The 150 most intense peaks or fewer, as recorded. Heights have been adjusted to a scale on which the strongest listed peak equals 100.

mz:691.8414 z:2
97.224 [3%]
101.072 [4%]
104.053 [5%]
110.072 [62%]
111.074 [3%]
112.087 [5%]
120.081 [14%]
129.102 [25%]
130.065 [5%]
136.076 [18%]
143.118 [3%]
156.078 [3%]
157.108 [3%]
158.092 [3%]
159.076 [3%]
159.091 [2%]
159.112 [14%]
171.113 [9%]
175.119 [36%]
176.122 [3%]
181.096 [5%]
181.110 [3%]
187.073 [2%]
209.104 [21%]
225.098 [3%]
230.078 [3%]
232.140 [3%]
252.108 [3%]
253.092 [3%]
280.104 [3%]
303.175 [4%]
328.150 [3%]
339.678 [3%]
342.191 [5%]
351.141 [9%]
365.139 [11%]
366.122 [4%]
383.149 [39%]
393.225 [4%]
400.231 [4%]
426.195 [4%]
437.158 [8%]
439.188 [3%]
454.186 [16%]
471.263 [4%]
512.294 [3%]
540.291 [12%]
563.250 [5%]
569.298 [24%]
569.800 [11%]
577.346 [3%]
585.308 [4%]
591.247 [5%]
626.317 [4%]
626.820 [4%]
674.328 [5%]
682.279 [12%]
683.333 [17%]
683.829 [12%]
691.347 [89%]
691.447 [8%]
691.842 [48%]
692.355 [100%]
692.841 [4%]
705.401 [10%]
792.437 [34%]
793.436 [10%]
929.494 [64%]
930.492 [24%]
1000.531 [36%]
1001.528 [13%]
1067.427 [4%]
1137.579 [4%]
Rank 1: MNHAHSQALFAR, confident, 99%
Mods: none | Formula: C59H91N21O16S | Calculated monoisotopic mass: 1381.6673 Da | Matched intensity: 61% | Bond coverage: 10 of 11 | Protein match: Glutamate-1-semialdehyde 2,1-aminomutase (hemL, Q1DFA7) | Residues: 1-12 | Observed mass: 1381.668 Da | Order not fixed by the main ion series: F10-A11
Annotated peaks: Imm-Q = 101.072; Imm-M = 104.053; Imm-H = 110.072; Imm-H iso1 = 111.074; Imm-R-NH3 = 112.087; Imm-F = 120.081; y1-H2O = 157.108; y1-NH3 = 158.092; y1 = 175.119; y1 iso1 = 176.122; internal HA-CO = 181.110; internal HA = 209.104; internal HS = 225.098; internal NH = 252.108; b3-H2O = 365.139; b3-NH3 = 366.122; b3 = 383.149; y3 = 393.225; a4 = 426.195; b4-NH3 = 437.158; b8^2+ = 439.188; b4 = 454.186; a5 = 563.250; y10^2+ = 569.298; y10^2+ iso1 = 569.800; y5 = 577.346; b5 = 591.247; y11^2+ = 626.317; y11^2+ iso1 = 626.820; p-NH3^2+ = 683.333; p-NH3^2+ iso1 = 683.829; p^2+ = 691.842; y6 = 705.401; y7 = 792.437; y7 iso1 = 793.436; y8 = 929.494; y8 iso1 = 930.492; y9 = 1000.531; y9 iso1 = 1001.528; y10 = 1137.579

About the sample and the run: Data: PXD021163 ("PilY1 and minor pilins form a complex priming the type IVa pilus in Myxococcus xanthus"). organism=Myxococcus xanthus DK 1622. Conditions of this sample: strain: DK1622 derivative. Peptides were generated by digestion with trypsin. Which instrument? Q Exactive.